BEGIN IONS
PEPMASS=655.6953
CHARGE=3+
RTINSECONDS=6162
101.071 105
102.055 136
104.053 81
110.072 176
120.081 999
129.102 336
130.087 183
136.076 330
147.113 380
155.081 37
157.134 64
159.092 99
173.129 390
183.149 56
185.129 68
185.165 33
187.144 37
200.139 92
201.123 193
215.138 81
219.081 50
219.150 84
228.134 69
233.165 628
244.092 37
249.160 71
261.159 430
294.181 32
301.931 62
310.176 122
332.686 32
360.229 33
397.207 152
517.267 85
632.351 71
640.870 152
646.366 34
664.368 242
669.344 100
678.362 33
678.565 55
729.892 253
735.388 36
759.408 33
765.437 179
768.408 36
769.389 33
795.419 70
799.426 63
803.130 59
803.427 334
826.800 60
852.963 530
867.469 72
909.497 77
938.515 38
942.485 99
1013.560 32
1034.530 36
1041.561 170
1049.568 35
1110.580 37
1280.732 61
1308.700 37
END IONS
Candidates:
#1 FLVFPRPVCLEPGISYK	99%
Chemical formula: C95H145N21O22S
Monoisotopic mass: 1964.0594 Da
Error: +2.4 ppm
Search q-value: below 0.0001
Organism: Mus musculus
Peak identities: imm(F) at 120.081, a(2) at 233.165, y(15)++ at 852.963, b(2) at 261.159, internal IS-CO at 173.129, y(1) at 147.113, y(1)-H2O at 129.102, y(14)++ at 803.427, imm(Y) at 136.076, y(13)++ at 729.892, y(6) at 664.368, internal IS at 201.123, y(1)-NH3 at 130.087, b(9)-H2O at 1041.561, y(3) at 397.207, imm(E) at 102.055, y(2) at 310.176, y(16)++ at 909.497, internal PG at 155.081, b(3) at 360.229, y(6)++ at 332.686

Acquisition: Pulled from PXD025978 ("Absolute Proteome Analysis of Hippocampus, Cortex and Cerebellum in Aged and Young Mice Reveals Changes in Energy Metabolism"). Taxon: Mus musculus. Experimental condition: strain: C57BL/10J; extract: SDS lysate, MED FASP LysC and trypsin digest. Protease: trypsin. The peptide ions were fragmented by HCD; the mass spectrometer was Q Exactive HF.